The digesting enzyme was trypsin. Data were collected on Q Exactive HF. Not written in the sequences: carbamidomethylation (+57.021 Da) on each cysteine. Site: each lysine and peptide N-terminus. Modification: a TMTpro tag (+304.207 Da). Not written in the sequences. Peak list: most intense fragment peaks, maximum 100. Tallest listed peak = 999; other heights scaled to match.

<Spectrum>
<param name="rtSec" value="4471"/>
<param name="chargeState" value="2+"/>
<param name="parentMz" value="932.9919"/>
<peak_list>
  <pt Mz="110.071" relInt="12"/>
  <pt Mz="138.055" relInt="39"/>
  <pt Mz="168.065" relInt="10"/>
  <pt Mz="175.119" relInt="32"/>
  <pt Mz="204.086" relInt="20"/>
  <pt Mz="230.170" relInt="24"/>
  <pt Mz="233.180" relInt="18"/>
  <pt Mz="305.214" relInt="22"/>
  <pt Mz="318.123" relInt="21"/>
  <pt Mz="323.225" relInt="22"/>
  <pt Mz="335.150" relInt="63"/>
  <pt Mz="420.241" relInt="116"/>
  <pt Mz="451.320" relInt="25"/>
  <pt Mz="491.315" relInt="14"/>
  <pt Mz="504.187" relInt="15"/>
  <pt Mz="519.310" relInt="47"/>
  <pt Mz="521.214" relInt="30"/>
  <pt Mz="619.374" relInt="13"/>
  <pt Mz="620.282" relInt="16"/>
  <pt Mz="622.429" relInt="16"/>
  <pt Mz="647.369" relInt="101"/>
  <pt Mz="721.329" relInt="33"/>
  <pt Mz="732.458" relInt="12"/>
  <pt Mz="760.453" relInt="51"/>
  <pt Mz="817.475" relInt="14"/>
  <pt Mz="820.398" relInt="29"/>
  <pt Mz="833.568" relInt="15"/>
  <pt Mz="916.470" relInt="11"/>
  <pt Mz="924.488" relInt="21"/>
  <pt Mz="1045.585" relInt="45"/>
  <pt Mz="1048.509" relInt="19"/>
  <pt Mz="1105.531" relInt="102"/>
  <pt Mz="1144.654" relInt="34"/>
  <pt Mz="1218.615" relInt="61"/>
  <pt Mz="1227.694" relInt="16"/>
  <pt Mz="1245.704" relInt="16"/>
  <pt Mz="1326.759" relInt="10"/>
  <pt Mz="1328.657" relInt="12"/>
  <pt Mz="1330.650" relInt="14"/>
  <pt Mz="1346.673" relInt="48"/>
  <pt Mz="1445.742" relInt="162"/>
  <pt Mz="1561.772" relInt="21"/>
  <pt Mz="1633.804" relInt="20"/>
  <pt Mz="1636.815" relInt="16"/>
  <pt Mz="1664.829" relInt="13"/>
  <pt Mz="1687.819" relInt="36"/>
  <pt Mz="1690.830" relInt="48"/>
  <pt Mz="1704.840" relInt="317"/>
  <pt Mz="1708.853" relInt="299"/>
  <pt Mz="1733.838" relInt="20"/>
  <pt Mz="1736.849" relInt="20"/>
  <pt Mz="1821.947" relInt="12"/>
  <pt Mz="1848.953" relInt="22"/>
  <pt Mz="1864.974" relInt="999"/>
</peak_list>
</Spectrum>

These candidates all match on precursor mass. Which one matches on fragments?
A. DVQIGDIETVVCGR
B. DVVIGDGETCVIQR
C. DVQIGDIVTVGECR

C

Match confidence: high
Fragment matches: prec = 1864.974, y13 = 1445.742, b1 = 420.241, y10 = 1105.531, b3 = 647.369, y2 = 335.150, y11 = 1218.615, b4 = 760.453, y12 = 1346.673, b2 = 519.310, b7 = 1045.585, b8 = 1144.654, y6 = 721.329, y1 = 175.119, y4 = 521.214, y7 = 820.398, whole tag = 305.214, y2-NH3 = 318.123, y9 = 1048.509, b9 = 1245.704, y5 = 620.282, b9-H2O = 1227.694, y4-NH3 = 504.187, a2 = 491.315, b5 = 817.475, a3 = 619.374, a4 = 732.458, y12-H2O = 1328.657, b10-H2O = 1326.759